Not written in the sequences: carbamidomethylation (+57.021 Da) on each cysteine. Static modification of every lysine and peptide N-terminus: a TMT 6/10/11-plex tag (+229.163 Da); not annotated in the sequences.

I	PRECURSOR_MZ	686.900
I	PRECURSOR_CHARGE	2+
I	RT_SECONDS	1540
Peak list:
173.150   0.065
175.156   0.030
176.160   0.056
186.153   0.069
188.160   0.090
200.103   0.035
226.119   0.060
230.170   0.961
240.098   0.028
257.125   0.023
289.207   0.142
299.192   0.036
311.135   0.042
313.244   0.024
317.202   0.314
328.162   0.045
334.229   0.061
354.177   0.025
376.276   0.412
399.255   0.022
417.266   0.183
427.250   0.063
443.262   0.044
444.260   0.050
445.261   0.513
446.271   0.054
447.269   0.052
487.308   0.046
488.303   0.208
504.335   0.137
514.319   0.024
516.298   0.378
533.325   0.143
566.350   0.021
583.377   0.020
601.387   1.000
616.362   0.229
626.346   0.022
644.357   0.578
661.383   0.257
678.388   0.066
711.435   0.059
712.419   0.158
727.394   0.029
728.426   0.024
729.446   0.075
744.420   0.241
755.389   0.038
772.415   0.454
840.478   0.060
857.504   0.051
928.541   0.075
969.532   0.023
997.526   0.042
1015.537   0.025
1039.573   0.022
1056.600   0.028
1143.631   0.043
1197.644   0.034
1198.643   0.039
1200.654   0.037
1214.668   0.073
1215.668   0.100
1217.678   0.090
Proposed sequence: SQAQQPQK, 0.99
Calculated monoisotopic mass: 1371.7876 Da
Matched intensity: 80%
Bonds covered: 7 of 7
From protein: Protein LSM12 (Lsm12, Q9D0R8)
Position in protein: 182-189
Species: Mus musculus
Precursor neutral mass: 1371.785 Da
Fragment annotation: y3 at 601.387, whole tag at 230.170, b4 at 644.357, b2 at 445.261, b5 at 772.415, y1 at 376.276, b3 at 516.298, b1 at 317.202, a5 at 744.420, a4 at 616.362, a3 at 488.303, a2 at 417.266, y4-NH3 at 712.419, a1 at 289.207, y2 at 504.335, y4 at 729.446, y6 at 928.541, precursor-NH3 2+ at 678.388, b2-H2O at 427.250, y5-NH3 at 840.478, int QP at 226.119, y4-H2O at 711.435, y5 at 857.504, y2-NH3 at 487.308, int QAQ at 328.162, b7 at 997.526, b5-NH3 at 755.389, int QA at 200.103, y7 at 1056.600, int QQP at 354.177, int QQ at 257.125, a7 at 969.532, b4-H2O at 626.346, y7-NH3 at 1039.573, y3-H2O at 583.377

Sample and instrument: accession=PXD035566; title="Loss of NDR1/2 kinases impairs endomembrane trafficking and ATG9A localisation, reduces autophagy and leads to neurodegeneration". Biological source: Mus musculus. The sample: strain: C57BL/6J background; material: hippocampus; time: postnatal day 20; extract: total proteome (phospho-enrichment flow-through), high-pH reversed-phase fraction; tmt mix: 5 control and 5 Ndr1/2 double knockout hippocampi; fraction: high-pH fraction 4. The protein sample was treated with trypsin for digestion. Fragmentation was carried out by HCD, with Orbitrap Eclipse as the instrument.